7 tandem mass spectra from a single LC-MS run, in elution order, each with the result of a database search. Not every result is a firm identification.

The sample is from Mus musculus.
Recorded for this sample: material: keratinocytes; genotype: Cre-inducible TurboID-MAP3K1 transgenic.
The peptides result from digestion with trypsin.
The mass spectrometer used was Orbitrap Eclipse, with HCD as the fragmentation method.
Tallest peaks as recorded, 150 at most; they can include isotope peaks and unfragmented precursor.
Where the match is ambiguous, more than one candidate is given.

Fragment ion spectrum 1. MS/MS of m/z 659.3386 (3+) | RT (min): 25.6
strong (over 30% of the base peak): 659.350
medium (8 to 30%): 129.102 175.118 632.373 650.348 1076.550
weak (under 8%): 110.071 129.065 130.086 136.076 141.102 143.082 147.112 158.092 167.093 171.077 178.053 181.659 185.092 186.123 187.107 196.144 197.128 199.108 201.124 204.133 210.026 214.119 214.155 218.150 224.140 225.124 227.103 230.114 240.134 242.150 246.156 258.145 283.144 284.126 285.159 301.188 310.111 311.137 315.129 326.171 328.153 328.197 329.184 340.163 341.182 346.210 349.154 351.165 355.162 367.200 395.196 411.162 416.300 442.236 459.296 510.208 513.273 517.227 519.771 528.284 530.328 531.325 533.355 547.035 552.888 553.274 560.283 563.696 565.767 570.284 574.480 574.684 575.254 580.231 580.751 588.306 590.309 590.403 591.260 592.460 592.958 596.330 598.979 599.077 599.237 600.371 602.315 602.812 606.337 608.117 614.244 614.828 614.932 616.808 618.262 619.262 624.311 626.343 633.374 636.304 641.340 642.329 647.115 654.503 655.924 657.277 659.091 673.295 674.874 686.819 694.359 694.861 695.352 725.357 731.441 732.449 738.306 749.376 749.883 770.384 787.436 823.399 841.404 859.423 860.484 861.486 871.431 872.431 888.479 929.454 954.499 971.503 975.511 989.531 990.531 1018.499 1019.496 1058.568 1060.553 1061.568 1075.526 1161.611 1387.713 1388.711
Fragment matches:
  158.092 y1-17
  175.118 y1
  240.134 b2-18
  258.145 b2
  328.153 int(PET)
  341.182 b3-18
  355.162 int(QPE)
  416.300 y3
  442.236 b4-18
  531.325 y4
  570.284 b5-18
  588.306 b5
  632.373 y5
  633.374 y5 13C
  657.277 int(PETAEE)
  694.359 y12^2+
  694.861 y12^2+ 13C
  731.441 y6
  732.449 y6 13C
  749.376 y13-18^2+
  749.883 y13-17^2+
  859.423 y15^2+
  860.484 y7
  861.486 y7 13C
  971.503 y8-18
  989.531 y8
  990.531 y8 13C
  1060.553 y9
  1161.611 y10
  1387.713 y12
  1388.711 y12 13C
Top candidate: EKTTQPETAEEVTDLKR at M+1
Confidence: 99%
Mods: none
Formula: C82H139N23O33
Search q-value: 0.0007
Source protein: Shootin-1 (Shtn1, Q8K2Q9)
Precursor neutral mass: 1974.994 Da (M+1 peak)

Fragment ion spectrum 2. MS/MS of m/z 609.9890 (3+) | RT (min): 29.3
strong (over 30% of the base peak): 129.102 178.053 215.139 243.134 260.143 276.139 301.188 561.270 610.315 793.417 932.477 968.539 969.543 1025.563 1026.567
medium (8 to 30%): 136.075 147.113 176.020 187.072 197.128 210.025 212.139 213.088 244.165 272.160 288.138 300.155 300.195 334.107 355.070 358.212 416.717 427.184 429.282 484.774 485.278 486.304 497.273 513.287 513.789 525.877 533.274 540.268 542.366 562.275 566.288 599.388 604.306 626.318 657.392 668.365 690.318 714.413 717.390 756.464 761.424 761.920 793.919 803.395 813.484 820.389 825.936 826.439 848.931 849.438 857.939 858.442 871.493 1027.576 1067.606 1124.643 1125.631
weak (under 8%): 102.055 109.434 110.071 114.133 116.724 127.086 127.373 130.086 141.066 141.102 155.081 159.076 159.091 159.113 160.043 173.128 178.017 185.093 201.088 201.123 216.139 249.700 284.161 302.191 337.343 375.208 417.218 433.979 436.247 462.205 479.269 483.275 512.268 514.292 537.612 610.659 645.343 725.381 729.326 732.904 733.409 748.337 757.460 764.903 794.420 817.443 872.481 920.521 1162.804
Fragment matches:
  102.055 imm E
  129.102 y1-18
  130.086 y1-17
  147.113 y1
  215.139 a2
  243.134 b2
  244.165 y2
  272.160 a3
  284.161 y3-17
  300.155 b3
  301.188 y3
  302.191 y3 13C
  375.208 int(M(ox)KV)
  427.184 int(PDVD)
  429.282 y4
  436.247 y8^2+
  462.205 int(E(cam)M(ox)K)
  484.774 y9^2+
  485.278 y9^2+ 13C
  540.268 int(PDVDI)
  542.366 y5
  561.270 int(E(cam)M(ox)KV)
  562.275 int(E(cam)M(ox)KV) 13C
  657.392 y6
  668.365 int(PDVDIK)
  732.904 y13-64^2+
  733.409 y13-64^2+ 13C
  756.464 y7
  764.903 y13^2+
  793.417 y14^2+
  793.919 y14^2+ 13C
  794.420 y14^2+ 13C2
  825.936 y15-64^2+
  826.439 y15-64^2+ 13C
  848.931 y15-18^2+
  849.438 y15-18^2+ 13C
  857.939 y15^2+
  858.442 y15^2+ 13C
  871.493 y8
  968.539 y9
  969.543 y9 13C
  1067.606 y10
Top candidate: IEGE(cam)M(ox)KVPDVDIKGPK
Confidence: 40%
Runners-up: IEGEM(ox)K(cam)VPDVDIKGPK, probability 15%; IEGEM(ox)KVPDVD(cam)IKGPK, probability 10%
The doubt is over which residue is modified.
Precursor neutral mass: 1826.945 Da

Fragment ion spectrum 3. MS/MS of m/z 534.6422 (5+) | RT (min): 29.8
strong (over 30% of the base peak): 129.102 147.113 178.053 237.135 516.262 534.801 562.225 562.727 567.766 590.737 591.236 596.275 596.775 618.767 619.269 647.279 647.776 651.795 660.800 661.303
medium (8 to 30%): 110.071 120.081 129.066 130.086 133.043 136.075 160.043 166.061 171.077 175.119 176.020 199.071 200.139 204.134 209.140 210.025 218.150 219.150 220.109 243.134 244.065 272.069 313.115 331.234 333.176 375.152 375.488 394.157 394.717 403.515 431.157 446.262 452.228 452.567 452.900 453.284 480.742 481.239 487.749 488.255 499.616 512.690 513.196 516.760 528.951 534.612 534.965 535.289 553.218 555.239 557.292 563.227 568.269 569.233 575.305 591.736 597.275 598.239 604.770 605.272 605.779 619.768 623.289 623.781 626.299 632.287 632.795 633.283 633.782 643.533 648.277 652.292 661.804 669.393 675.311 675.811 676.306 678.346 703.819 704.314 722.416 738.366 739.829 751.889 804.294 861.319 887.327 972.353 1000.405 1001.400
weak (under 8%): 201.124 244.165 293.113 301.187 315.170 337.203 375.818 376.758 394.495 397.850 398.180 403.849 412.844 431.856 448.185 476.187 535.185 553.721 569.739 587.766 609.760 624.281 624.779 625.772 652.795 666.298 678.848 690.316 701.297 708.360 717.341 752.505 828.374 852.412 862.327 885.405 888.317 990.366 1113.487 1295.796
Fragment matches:
  110.071 imm H
  129.102 y1-18
  130.086 y1-17
  133.043 imm C(cam)
  147.113 y1
  200.139 y2-18
  201.124 y2-17
  209.140 a2
  218.150 y2
  237.135 b2
  243.134 int(LE)
  331.234 y3
  337.203 y6^2+
  375.152 b9^3+
  375.488 b9^3+ 13C
  394.717 y7^2+
  397.850 y10^3+
  398.180 y10^3+ 13C
  412.844 b10^3+
  446.262 y4
  480.742 y8^2+
  481.239 y8^2+ 13C
  516.262 y9^2+
  516.760 y9^2+ 13C
  553.218 b9-18^2+
  553.721 b9-18^2+ 13C
  562.225 b9^2+
  562.727 b9^2+ 13C
  563.227 b9^2+ 13C2
  587.766 y10-17^2+
  596.275 y10^2+
  596.775 y10^2+ 13C
  597.275 y10^2+ 13C2
  609.760 b10-18^2+
  618.767 b10^2+
  619.269 b10^2+ 13C
  619.768 b10^2+ 13C2
  651.795 y11-18^2+
  652.292 y11-18^2+ 13C
  652.795 y11-18^2+ 13C2
  660.800 y11^2+
  661.303 y11^2+ 13C
  661.804 y11^2+ 13C2
  666.298 b11-18^2+
  675.311 b11^2+
  675.811 b11^2+ 13C
  676.306 b11^2+ 13C2
  717.341 y12^2+
  739.829 b12^2+
Top candidate: VHKEC(cam)C(cam)HGDLLEC(cam)AD(cam)DRADLAK
Confidence: 50%
Runners-up: VHKEC(cam)C(cam)H(cam)GDLLEC(cam)ADDRADLAK, probability 5%
The doubt is over which residue is modified.
Precursor neutral mass: 2668.175 Da

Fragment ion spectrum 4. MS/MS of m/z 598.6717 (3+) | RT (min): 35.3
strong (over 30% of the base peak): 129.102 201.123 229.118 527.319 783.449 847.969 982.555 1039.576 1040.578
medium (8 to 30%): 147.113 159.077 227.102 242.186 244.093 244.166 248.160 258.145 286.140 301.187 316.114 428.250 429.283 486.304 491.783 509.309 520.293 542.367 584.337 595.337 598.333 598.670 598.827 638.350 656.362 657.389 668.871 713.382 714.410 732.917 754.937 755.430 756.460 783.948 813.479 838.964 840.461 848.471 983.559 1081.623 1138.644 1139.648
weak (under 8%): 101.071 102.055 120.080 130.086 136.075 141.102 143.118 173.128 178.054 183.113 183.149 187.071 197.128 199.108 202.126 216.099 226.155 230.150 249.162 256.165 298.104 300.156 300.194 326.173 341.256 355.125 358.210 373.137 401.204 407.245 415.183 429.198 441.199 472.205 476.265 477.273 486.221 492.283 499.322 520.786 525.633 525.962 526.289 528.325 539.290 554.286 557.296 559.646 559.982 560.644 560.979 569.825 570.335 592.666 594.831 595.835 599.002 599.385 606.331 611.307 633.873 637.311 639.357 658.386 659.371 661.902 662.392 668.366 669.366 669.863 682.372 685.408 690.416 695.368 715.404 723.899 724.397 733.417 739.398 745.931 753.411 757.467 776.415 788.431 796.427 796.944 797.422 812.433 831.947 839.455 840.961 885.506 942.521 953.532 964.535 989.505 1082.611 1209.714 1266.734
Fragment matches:
  102.055 imm E
  129.102 y1-18
  130.086 y1-17
  147.113 y1
  159.077 int(EG-28)
  187.071 int(EG)
  197.128 int(VP)
  199.108 int(PE-28)
  201.123 a2
  202.126 a2 13C
  226.155 y2-18
  227.102 int(PE)
  229.118 b2
  242.186 int(IK)
  244.166 y2
  258.145 a3
  286.140 b3
  298.104 int(EGE-18)
  300.156 int(GEI)
  301.187 y3
  316.114 int(EGE)
  326.173 int(VPE)
  341.256 int(IKV)
  407.245 y7^2+
  415.183 b4
  428.250 int(GEIK)
  429.198 int(EGEI)
  429.283 y4
  520.293 y9^2+
  542.367 y5
  569.825 y10^2+
  592.666 parent-18^3+
  598.670 parent^3+
  599.002 parent^3+ 13C
  611.307 int(PEVD(cam)I)
  633.873 y11^2+
  638.350 b6-18
  639.357 b6-18 13C
  656.362 b6
  690.416 y12^2+
  714.410 y6
  739.398 int(PEVD(cam)IK)
  745.931 y13-18^2+
  754.937 y13^2+
  755.430 b7
  783.449 y14^2+
  783.948 y14^2+ 13C
  813.479 y7
  838.964 y15-18^2+
  839.455 y15-17^2+
  847.969 y15^2+
  848.471 y15^2+ 13C
  942.521 y8
  1039.576 y9
  1040.578 y9 13C
  1138.644 y10
  1139.648 y10 13C
  1266.734 y11
Top candidate: VEGEIKVPEVD(cam)IKGPK
Confidence: 55%
Runners-up: VEGEIKVPE(cam)VDIKGPK, probability 15%
The doubt is over which residue is modified.
Precursor neutral mass: 1792.993 Da

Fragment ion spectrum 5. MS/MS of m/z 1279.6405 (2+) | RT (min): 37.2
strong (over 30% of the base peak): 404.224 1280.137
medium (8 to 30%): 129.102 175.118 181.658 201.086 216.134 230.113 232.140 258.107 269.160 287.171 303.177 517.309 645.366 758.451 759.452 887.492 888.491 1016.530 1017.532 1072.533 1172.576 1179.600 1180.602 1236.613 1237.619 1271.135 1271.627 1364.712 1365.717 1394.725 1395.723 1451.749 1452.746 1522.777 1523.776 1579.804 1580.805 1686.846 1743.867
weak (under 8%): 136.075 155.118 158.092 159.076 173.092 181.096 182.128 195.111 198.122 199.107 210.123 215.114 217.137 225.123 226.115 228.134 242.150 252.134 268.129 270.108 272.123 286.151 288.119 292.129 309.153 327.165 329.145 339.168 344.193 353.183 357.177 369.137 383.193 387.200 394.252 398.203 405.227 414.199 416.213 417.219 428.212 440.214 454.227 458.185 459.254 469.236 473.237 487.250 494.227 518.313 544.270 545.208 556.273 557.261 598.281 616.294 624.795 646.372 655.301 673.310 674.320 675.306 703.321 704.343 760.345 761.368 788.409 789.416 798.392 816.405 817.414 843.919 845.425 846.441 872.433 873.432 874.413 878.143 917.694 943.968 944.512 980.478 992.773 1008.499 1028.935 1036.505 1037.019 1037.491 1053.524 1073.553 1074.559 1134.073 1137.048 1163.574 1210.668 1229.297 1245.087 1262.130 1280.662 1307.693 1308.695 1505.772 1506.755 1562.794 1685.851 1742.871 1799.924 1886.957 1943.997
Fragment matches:
  136.075 imm Y
  158.092 y1-17
  173.092 int(TA)
  175.118 y1
  198.122 b2-18
  199.107 b2-17
  201.086 int(AE)
  215.114 y2-17
  216.134 b2
  217.137 b2 13C
  230.113 int(TAG)
  232.140 y2
  242.150 int(LQ)
  269.160 b3-18
  270.108 int(AES-18)
  272.123 int(AEA)
  286.151 y3-17
  287.171 b3
  288.119 int(AES)
  292.129 int(YQ)
  303.177 y3
  387.200 y4-17
  398.203 b4-18
  404.224 y4
  405.227 y4 13C
  416.213 b4
  417.219 b4 13C
  459.254 a5
  469.236 b5-18
  487.250 b5
  517.309 y5
  518.313 y5 13C
  598.281 b6-18
  616.294 b6
  645.366 y6
  646.372 y6 13C
  703.321 b7
  758.451 y7
  759.452 y7 13C
  788.409 a8
  789.416 a8 13C
  798.392 b8-18
  816.405 b8
  817.414 b8 13C
  887.492 y8
  888.491 y8 13C
  1016.530 y9
  1017.532 y9 13C
  1179.600 y10
  1180.602 y10 13C
  1271.135 parent-17^2+
  1271.627 parent-17^2+ 13C
  1364.712 y11
  1365.717 y11 13C
  1451.749 y12
  1452.746 y12 13C
  1579.804 y13
  1580.805 y13 13C
  1742.871 y14
Top candidate: SKAEAESLYQSK(cam)YEELQITAGR
Confidence: 40%
Runners-up: SKAEAESLYQSKYE(cam)ELQITAGR, probability 10%; SKAEAESLYQSKYEE(cam)LQITAGR, probability 5%
The doubt is over which residue is modified.
Precursor neutral mass: 2557.266 Da

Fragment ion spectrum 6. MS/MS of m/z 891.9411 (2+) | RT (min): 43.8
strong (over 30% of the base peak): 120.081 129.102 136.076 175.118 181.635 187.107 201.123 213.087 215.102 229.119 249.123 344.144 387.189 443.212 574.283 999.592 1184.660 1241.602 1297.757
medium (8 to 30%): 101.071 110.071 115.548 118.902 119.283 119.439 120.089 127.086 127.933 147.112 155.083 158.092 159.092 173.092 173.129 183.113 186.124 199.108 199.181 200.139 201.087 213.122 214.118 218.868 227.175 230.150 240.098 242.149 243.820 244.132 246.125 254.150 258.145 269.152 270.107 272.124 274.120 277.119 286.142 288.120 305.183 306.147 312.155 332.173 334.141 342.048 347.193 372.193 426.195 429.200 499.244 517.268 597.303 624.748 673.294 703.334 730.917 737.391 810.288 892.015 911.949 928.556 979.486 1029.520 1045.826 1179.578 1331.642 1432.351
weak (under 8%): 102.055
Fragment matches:
  102.055 imm E
  129.102 y1-18
  147.112 y1
  187.107 a2
  215.102 b2
  230.150 y2-18
  312.155 int(DVP)
  344.144 int(DID)
  426.195 int(PDVN)
  443.212 b4
  499.244 y4-18
  517.268 y4
  574.283 y5
  703.334 y6
  1029.520 y9
  1241.602 y11
Top candidate: VDIDVPDVNIEGPD(cam)TK
Confidence: 60%
Precursor neutral mass: 1781.868 Da

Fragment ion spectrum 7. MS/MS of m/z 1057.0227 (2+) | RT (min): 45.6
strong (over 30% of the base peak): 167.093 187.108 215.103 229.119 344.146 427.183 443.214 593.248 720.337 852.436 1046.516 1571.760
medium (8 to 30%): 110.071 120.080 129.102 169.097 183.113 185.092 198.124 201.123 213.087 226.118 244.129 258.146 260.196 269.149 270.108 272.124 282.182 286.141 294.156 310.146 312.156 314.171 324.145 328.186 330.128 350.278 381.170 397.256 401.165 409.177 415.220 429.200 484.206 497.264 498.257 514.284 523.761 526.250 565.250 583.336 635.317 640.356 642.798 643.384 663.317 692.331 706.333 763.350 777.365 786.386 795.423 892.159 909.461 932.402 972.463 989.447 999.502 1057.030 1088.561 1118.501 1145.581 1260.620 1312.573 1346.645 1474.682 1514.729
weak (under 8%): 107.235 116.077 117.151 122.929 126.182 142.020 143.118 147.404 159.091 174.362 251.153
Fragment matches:
  110.071 imm H
  129.102 y1-18
  159.091 imm W
  187.108 a2
  215.103 b2
  260.196 y2
  270.108 int(GPD)
  312.156 int(DVP)
  314.171 int(VDV)
  328.186 b3
  330.128 int(DVD)
  344.146 int(DID)
  397.256 y3
  415.220 a4
  427.183 int(DVPD)
  429.200 int(DVDV)
  443.214 b4
  526.250 int(PDVDV)
  583.336 y4
  786.386 y13^2+
  795.423 y6
  852.436 y7
  1046.516 y8
  1145.581 y9
  1260.620 y10
  1571.760 y13
Top candidate: VDIDVPDVDVH(cam)GPDWHLK
Confidence: 40%
Runners-up: VDIDVPDVDVHGPD(cam)WHLK, probability 35%
The doubt is over which residue is modified.
Precursor neutral mass: 2112.031 Da